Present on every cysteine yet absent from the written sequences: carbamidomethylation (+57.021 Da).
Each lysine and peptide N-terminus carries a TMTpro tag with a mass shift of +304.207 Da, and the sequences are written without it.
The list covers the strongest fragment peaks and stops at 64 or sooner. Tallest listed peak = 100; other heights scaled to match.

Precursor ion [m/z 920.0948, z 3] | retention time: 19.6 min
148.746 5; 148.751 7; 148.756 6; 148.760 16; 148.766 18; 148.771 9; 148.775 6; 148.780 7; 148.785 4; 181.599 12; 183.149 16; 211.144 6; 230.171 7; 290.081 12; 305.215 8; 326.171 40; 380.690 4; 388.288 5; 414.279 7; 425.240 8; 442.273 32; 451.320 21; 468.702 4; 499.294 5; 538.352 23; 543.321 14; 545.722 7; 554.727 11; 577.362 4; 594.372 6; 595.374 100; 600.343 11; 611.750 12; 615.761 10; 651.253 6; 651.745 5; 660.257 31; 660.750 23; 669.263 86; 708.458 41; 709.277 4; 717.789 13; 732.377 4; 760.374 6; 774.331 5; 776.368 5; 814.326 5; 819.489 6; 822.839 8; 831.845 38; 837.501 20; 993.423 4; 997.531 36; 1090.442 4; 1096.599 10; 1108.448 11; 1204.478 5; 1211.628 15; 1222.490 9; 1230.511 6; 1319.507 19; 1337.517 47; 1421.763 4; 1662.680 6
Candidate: not identified

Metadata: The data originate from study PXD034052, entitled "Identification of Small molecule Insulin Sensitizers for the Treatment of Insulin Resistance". Sampled organism(s): Mus musculus. Digestion: trypsin. Instrument used: Orbitrap Eclipse. Fragmentation used: HCD.